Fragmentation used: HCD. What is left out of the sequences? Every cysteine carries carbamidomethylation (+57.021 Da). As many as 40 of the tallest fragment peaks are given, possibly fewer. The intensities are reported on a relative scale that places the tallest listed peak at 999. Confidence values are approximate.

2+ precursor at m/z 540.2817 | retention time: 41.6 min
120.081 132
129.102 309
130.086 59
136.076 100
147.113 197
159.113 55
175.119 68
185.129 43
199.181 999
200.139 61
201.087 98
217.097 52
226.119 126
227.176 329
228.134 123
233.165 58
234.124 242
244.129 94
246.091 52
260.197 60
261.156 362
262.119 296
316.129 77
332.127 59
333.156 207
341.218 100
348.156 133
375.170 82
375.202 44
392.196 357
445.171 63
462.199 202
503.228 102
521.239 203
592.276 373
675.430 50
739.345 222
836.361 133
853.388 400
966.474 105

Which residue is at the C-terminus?
K = lysine.

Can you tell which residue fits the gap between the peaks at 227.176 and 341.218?
The step is 114.042; asparagine (N) has residue mass 114.043 and matches it.

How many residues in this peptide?
9 residues.

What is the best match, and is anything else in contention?
LLNFAEMNK
Confidence: 99%

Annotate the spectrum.
* 120.081 = immonium F
* 129.102 = y1-18
* 130.086 = y1-17
* 147.113 = y1
* 199.181 = a2
* 200.139 = int LN-28
* 201.087 = int AE
* 227.176 = b2
* 228.134 = int LN
* 234.124 = int NF-28
* 244.129 = y2-17
* 246.091 = int MN
* 261.156 = y2
* 262.119 = int NF
* 332.127 = int AEM
* 333.156 = int NFA
* 341.218 = b3
* 348.156 = int FAE
* 375.170 = y3-17
* 375.202 = int LNF
* 392.196 = y3
* 462.199 = int NFAE
* 503.228 = y4-18
* 521.239 = y4
* 592.276 = y5
* 739.345 = y6
* 836.361 = y7-17
* 853.388 = y7
* 966.474 = y8